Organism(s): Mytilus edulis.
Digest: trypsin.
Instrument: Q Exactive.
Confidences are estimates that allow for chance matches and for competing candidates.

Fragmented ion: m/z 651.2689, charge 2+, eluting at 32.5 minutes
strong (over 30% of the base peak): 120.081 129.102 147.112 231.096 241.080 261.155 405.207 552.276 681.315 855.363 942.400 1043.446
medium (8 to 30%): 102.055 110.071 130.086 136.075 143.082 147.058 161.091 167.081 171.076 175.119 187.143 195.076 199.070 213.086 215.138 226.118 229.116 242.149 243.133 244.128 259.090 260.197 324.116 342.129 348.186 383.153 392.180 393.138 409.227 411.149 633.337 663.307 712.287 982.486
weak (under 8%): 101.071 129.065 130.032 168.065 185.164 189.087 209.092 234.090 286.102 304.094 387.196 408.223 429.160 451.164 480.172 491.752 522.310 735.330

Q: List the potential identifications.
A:
  EETSC(+71.04)EFGSNK, 90%

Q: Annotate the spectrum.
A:
  147.112 y1
  261.155 y2
  348.186 y3
  405.207 y4
  552.276 y5
  681.315 y6
  855.363 y7
  942.400 y8
  1043.446 y9
  259.090 b2
  129.102 y1-18
  130.086 y1-17
  244.128 y2-17
  387.196 y4-18
  663.307 y6-18
  241.080 b2-18
  342.129 b3-18
  429.160 b4-18
  102.055 a1
  231.096 a2
  161.091 internal TS-28
  171.076 internal TS-18
  189.087 internal TS
  304.094 internal C(+71.04)E
  451.164 internal C(+71.04)EF
  120.081 imm(F)

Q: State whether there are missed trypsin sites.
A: Missed cleavages: none.

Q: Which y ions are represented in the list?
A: y1, y2, y3, y4, y5, y6, y7, y8 and y9.

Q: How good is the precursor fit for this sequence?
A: We calculate m/z 651.2693, so the error is -0.7 ppm.

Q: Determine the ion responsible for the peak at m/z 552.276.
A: Peak at m/z 552.276, assigned y5: the last 5 residues (FGSNK), charge 1+.